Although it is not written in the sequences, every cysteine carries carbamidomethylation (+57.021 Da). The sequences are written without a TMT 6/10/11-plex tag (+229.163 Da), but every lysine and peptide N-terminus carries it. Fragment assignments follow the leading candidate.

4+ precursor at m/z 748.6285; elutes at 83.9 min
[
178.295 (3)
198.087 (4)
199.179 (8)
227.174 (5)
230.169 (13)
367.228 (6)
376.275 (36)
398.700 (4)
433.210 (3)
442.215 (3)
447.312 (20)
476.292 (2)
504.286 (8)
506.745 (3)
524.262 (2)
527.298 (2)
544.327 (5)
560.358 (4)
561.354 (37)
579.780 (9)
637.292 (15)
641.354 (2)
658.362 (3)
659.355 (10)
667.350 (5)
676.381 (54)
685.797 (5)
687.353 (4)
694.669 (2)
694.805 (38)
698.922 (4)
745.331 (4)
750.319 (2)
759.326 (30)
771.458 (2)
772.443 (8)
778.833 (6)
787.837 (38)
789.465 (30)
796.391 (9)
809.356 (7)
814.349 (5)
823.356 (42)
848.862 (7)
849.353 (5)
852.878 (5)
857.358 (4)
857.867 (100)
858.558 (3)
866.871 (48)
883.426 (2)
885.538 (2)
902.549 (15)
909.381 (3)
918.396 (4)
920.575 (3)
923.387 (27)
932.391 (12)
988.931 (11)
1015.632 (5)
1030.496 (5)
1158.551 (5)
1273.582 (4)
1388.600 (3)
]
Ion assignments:
y1 +K	376.275
y2 +A	447.312
y3 +N	561.354
y4 +D	676.381
y5 +L	789.465
y6 +L	902.549
y7 +I	1015.632
b1 +H	367.228
b2 +H	504.286
b3 +Y	667.350
b4 +E	796.391
b4^2	398.700
b5 +S	883.426
b5^2	442.215
b6 +F	1030.496
b7 +Q	1158.551
b7^2	579.780
b8 +D	1273.582
b8^2	637.292
b9 +D	1388.600
b9^2	694.805
b10^2 +E	759.326
b11^2 +G	787.837
b12^2 +A	823.356
b13^2 +S	866.871
b14^2 +M	932.391
b15^2 +L	988.931
y3-NH3	544.327
y4-NH3	659.355
y5-H2O	771.458
y5-NH3	772.443
b5-H2O^2	433.210
b6-H2O^2	506.745
b9-H2O^2	685.797
b10-H2O^2	750.319
b11-H2O^2	778.833
b12-H2O^2	814.349
b13-H2O^2	857.867
b14-H2O^2	923.387
a2	476.292
int LI-CO	199.179
int LI	227.174
whole tag	230.169
Assignment: HHYESFQDDEGASMLILLDNAK [0.99]
Mods: only the fixed ones
Backbone bonds with an ion: 21 of 21
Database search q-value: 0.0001
Neutral mass: 2990.485 Da
Order taken from the database: none

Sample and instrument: Organisms in this study: Homo sapiens and Mus musculus. Sample conditions: method: TMT isobaric labelling, high pH reversed-phase fractionation, nanoLC-MS/MS DDA; fraction: fraction 11. Digestion: trypsin. Fragmentation was carried out by HCD.